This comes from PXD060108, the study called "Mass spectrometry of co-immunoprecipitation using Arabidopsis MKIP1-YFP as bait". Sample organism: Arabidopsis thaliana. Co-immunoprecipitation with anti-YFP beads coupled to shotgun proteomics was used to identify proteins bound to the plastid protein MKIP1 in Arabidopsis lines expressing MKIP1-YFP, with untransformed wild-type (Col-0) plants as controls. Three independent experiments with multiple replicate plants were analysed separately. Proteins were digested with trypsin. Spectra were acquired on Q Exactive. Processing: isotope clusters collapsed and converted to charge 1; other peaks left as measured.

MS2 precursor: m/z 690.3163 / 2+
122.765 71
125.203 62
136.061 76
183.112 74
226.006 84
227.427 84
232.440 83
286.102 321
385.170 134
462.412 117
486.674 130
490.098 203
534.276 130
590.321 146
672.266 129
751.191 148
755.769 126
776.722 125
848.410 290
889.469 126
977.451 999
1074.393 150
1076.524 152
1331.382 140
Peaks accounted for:
y8	977.451
b3-H2O	286.102
y7	848.410
y9	1076.524
y5	590.321
b4-H2O	385.170
Assignment: DSTVEEESLTNR - highly likely
Elemental formula: C54H90N16O26; Share of listed intensity explained: 50%; Bonds covered: 4 of 11; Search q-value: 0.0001; Measured neutral mass: 1378.618 Da; Residues the ladder does not order: D1-T3, S8-R12